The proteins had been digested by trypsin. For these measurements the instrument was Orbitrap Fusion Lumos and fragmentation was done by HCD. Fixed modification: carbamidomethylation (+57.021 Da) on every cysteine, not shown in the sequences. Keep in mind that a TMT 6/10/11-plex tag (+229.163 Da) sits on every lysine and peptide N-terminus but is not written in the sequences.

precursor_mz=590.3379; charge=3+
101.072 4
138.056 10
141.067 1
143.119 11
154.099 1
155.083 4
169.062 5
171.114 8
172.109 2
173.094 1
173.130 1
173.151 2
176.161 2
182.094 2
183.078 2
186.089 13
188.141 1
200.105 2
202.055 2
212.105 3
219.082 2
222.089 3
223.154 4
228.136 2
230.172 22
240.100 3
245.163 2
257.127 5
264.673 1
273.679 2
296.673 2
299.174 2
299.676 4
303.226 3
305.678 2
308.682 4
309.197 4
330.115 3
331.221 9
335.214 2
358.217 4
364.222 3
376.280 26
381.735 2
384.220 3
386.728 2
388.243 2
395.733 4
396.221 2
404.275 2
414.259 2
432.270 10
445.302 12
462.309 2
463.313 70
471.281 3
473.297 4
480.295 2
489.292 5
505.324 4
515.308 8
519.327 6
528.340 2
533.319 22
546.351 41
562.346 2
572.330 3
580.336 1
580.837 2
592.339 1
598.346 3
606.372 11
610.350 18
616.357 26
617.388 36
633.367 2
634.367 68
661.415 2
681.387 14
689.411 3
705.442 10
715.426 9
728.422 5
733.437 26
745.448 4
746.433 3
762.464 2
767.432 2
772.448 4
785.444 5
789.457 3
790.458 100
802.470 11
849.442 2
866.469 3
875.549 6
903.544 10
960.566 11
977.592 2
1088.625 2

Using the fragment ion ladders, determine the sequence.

Neutral precursor mass: 1767.992 Da, from m/z 590.3379 at charge 3+.

y ions, from the C-terminus, starting at water plus a proton (19.018):
y1 376.280: +357.262 = K(+229.16)
y2 463.313: +87.033 = S
y3 610.350: +147.037 = M(+15.99)
y4 681.387: +71.037 = A
y6 866.469: +185.082 = a gap that may be A + N, or G + Q (this step gives no order)
Last y ion to whole peptide (MH+): 902.53 = an unassigned stretch

The b series is read from the N-terminus and starts from a proton (1.007):
b1 331.221: +330.214 = T with the terminal +229.16
b2 432.270: +101.049 = T
b3 533.319: +101.049 = T
b4 634.367: +101.048 = T
b5 733.437: +99.070 = V
b6 790.458: +57.021 = G
b7 903.544: +113.086 = L/I
b8 960.566: +57.022 = G
b9 1088.625: +128.059 = Q

The matched sequence, TTTTVGLGQAM[Oxidation]SK, has a theoretical mass of 1767.981 Da. The steps do not tell L from I, so the letters chosen there are not shown by the ladders.

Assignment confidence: very high, 99%
Fragment assignments:
m/z 101.072: imm(Q)
m/z 143.119: int GL-CO
m/z 171.114: int GL
m/z 172.109: int QA-CO
m/z 186.089: int GQ
m/z 200.105: int QA
m/z 219.082: int AM[Oxidation]
m/z 223.154: y2-H2O 2+
m/z 228.136: int GLG
m/z 230.172: intact tag
m/z 257.127: int GQA
m/z 273.679: y3-CH4SO 2+
m/z 296.673: y3-H2O 2+
m/z 299.174: int LGQ
m/z 303.226: a1
m/z 305.678: y3 2+
m/z 331.221: b1
m/z 376.280: y1
m/z 396.221: y5-H2O 2+
m/z 404.275: a2
m/z 414.259: b2-H2O
m/z 432.270: b2
m/z 445.302: y2-H2O
m/z 463.313: y2
m/z 505.324: a3
m/z 515.308: b3-H2O
m/z 533.319: b3
m/z 546.351: y3-CH4SO
m/z 592.339: y3-H2O
m/z 606.372: a4
m/z 610.350: y3
m/z 616.357: b4-H2O
m/z 617.388: y4-CH4SO
m/z 634.367: b4
m/z 681.387: y4
m/z 705.442: a5
m/z 715.426: b5-H2O
m/z 733.437: b5
m/z 745.448: y5-CH4SO
m/z 762.464: a6
m/z 772.448: b6-H2O
m/z 790.458: b6
m/z 802.470: y6-CH4SO
m/z 849.442: y6-NH3
m/z 866.469: y6
m/z 875.549: a7
m/z 903.544: b7
m/z 960.566: b8
m/z 1088.625: b9